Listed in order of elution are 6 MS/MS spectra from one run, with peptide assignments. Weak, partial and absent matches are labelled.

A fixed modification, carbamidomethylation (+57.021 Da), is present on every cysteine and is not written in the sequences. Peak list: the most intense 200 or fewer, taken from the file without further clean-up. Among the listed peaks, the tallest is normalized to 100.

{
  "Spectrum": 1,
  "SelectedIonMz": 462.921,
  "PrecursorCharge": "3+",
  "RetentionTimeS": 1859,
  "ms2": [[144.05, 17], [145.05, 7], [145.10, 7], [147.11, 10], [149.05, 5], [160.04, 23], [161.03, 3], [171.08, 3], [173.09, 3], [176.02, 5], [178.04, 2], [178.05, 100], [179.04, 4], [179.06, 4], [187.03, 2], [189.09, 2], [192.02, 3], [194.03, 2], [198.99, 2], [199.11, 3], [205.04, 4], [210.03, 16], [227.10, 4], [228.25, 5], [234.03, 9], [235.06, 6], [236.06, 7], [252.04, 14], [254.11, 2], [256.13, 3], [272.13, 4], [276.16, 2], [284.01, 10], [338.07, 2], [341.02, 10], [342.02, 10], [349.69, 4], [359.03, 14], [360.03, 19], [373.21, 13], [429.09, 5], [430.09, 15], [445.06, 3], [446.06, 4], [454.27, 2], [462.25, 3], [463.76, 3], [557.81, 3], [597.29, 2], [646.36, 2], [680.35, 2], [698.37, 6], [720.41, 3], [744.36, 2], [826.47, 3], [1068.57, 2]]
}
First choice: ATTSTVKPEVPEK, 85%
Matched peaks:
147.11  y1
276.16  y2
373.21  y3
698.37  y6
349.69  y6(2+)
826.47  y7
173.09  b2
454.27  y4-18
680.35  y6-18
256.13  b3-18
145.10  a2

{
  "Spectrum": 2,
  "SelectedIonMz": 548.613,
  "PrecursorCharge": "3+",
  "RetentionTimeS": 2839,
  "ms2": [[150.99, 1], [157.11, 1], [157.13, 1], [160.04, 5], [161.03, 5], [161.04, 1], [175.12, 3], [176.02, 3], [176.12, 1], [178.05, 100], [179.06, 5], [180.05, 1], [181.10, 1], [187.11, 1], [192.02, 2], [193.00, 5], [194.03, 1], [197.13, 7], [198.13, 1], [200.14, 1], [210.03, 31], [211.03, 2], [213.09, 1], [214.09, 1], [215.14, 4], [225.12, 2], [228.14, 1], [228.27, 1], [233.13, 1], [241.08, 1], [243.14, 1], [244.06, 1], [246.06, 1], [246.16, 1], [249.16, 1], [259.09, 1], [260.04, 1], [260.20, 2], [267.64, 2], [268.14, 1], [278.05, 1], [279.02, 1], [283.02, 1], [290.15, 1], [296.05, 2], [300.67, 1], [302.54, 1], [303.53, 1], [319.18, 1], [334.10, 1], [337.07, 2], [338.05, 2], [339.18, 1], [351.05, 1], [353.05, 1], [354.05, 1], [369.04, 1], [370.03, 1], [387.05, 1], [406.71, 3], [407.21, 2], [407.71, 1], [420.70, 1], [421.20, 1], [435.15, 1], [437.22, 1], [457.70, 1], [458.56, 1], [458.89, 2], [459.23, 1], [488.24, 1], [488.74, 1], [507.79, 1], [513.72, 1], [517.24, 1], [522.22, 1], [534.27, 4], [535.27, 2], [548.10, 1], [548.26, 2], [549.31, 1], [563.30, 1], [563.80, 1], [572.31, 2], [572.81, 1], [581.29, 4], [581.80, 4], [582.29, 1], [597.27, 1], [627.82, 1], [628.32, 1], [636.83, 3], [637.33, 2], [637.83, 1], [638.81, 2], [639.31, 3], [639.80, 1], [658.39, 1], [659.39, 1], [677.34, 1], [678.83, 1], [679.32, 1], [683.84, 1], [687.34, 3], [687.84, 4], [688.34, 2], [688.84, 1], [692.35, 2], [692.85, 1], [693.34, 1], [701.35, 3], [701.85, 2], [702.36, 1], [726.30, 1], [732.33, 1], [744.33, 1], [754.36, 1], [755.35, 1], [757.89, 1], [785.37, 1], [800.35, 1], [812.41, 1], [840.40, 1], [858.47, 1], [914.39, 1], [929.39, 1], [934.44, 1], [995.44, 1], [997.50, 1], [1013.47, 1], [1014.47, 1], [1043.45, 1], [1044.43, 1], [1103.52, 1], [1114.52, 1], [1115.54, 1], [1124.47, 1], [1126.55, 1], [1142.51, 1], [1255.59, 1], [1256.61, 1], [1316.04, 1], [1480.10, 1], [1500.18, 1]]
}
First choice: ELEEERAEANNVLK, 90%
Matched peaks:
260.20  y2
658.39  y6
858.47  y8
507.79  y9(2+)
572.31  y10(2+)
636.83  y11(2+)
701.35  y12(2+)
757.89  y13(2+)
243.14  b2
563.30  y10-18(2+)
627.82  y11-18(2+)
628.32  y11-17(2+)
692.35  y12-18(2+)
225.12  b2-18
215.14  a2
637.33  y11(2+) iso1
637.83  y11(2+) iso2
659.39  y6 iso1
692.85  y12-18(2+) iso1
701.85  y12(2+) iso1
702.36  y12(2+) iso2

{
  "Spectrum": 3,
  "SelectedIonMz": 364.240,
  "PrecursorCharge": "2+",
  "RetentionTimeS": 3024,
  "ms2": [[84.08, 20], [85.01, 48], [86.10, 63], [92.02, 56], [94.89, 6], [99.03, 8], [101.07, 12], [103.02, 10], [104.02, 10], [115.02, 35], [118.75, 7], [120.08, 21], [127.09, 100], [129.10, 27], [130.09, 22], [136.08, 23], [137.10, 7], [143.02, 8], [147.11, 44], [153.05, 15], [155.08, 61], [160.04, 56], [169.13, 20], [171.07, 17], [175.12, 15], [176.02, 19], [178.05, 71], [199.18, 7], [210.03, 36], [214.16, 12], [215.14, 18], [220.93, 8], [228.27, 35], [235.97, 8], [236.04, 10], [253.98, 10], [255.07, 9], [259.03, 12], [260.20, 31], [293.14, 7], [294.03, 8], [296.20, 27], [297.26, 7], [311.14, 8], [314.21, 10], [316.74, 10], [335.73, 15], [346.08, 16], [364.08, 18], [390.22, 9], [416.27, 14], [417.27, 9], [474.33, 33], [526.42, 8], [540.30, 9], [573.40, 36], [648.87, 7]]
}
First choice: GPVTLIK, 80%
Matched peaks:
147.11  y1
260.20  y2
474.33  y4
573.40  y5
335.73  y6(2+)
155.08  b2
129.10  y1-18
130.09  y1-17
127.09  a2
296.20  int(VTL-18)
314.21  int(VTL)
84.08  K-17 immonium
86.10  L/I immonium

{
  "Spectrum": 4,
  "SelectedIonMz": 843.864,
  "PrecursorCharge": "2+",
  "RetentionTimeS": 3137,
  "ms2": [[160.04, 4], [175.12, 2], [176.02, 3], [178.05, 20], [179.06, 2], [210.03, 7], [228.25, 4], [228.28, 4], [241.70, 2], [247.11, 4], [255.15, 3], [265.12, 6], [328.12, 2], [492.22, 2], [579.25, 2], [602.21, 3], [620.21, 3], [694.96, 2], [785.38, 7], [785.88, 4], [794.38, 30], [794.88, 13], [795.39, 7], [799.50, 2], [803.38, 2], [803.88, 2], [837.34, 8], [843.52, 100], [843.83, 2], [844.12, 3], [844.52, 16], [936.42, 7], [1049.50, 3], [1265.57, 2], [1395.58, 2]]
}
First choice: EYEDTLVEESCNAK, 90%
Matched peaks:
492.22  y4
579.25  y5
837.34  y7
936.42  y8
1049.50  y9
1265.57  y11
620.21  b5-18
265.12  a2

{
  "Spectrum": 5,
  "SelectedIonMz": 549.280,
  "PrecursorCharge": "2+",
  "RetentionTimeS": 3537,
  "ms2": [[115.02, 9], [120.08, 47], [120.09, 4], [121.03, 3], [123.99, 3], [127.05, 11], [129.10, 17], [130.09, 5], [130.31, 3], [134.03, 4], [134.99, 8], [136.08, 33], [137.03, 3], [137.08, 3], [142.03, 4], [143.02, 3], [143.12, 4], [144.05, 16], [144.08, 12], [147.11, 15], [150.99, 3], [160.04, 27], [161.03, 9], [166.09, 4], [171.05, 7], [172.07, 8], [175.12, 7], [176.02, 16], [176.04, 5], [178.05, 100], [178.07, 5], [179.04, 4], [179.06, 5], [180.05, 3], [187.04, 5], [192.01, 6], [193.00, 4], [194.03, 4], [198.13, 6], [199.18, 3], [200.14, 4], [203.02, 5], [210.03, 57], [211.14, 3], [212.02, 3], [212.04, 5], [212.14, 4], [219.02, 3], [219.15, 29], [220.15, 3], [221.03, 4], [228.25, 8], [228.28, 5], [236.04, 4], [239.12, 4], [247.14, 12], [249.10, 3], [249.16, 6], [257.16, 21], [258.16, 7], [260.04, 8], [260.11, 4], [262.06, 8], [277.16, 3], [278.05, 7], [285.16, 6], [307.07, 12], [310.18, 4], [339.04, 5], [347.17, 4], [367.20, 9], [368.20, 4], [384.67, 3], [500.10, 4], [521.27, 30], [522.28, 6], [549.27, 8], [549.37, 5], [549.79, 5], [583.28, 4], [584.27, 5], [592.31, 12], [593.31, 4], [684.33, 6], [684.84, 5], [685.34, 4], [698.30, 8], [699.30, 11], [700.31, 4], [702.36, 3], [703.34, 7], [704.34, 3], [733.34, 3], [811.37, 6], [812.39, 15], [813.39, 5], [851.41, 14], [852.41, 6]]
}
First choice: FVMQAPGGYK, 85%
Matched peaks:
147.11  y1
310.18  y2
367.20  y3
521.27  y5
592.31  y6
851.41  y8
247.14  b2
129.10  y1-18
130.09  y1-17
703.34  y7-17
219.15  a2
549.27  precursor(2+)
120.08  F immonium
136.08  Y immonium
137.08  Y immonium iso1
220.15  a2 iso1
368.20  y3 iso1
522.28  y5 iso1
704.34  y7-17 iso1
852.41  y8 iso1

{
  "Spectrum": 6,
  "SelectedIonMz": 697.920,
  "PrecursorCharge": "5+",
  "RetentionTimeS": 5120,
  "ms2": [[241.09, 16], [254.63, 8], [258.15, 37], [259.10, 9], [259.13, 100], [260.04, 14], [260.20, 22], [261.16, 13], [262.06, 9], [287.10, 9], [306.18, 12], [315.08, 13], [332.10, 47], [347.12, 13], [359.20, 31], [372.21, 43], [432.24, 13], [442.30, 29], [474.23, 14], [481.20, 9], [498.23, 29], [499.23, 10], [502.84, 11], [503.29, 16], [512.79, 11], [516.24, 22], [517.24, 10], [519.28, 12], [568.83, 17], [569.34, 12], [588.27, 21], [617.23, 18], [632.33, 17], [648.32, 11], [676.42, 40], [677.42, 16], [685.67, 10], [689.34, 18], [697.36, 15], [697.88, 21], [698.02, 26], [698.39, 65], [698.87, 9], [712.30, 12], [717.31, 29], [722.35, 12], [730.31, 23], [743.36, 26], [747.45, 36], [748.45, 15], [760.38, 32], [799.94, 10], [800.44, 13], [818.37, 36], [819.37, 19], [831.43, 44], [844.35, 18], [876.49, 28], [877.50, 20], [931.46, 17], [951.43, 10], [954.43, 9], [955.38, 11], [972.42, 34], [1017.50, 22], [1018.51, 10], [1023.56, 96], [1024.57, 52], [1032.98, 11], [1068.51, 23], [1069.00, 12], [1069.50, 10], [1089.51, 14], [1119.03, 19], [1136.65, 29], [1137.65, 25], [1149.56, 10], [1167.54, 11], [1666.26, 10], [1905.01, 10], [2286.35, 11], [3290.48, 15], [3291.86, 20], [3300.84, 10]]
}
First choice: no confident match

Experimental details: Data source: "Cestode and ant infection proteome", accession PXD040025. The sample material stems from Temnothorax nylanderi. Proteins were subjected to digestion with trypsin. For these measurements the instrument was Q Exactive HF and fragmentation was done by HCD.